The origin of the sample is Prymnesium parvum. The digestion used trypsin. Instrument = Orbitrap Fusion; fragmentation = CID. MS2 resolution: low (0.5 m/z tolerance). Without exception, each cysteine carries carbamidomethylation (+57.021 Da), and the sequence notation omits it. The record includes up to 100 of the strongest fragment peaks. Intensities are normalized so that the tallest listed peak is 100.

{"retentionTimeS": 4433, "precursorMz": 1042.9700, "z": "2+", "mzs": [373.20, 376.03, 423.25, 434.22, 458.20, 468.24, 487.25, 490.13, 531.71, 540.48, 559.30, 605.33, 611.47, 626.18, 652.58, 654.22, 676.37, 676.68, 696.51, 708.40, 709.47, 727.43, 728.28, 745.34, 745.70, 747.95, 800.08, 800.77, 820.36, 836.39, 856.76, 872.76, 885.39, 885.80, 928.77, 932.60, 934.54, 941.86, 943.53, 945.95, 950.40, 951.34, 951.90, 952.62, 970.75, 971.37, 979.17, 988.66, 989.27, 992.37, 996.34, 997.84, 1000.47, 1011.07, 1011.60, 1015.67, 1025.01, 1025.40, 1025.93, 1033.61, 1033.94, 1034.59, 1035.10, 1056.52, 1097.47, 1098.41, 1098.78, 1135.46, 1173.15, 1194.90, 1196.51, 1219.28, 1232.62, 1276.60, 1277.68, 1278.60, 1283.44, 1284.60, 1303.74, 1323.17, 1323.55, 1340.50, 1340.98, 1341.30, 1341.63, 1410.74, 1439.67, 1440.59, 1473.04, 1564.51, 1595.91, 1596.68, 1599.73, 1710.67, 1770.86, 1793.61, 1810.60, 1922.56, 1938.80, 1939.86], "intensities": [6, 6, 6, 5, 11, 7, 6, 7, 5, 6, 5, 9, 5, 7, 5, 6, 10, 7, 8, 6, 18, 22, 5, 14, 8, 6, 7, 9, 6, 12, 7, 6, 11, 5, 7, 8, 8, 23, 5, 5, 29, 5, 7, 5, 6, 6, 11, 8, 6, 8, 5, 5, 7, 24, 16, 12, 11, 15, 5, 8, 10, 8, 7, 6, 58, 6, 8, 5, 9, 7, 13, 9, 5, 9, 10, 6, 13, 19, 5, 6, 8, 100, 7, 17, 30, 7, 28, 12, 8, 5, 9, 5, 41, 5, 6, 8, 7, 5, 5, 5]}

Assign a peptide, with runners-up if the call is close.
TTLGLCVGSVM(+15.99)NCADNTGAK
Probability: 0.99

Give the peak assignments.
b4 373.20
b5-18 468.24
y5 490.13
y6 605.33
y7 676.37
b7-18 727.43
b7-18 M+1 728.28
b7 745.34
y8 836.39
y17^2 885.39
y18^2 941.86
y9 950.40
y9 M+1 951.34
b10 988.66
y19^2 992.37
prec-18^2 1033.94
y10 1097.47
y10 M+1 1098.41
b11 1135.46
y11 1196.51
b12-17 1232.62
y12 1283.44
y13-17 1323.55
y13 1340.50
y14 1439.67
y14 M+1 1440.59
y15 1599.73
b19 1938.80
b19 M+1 1939.86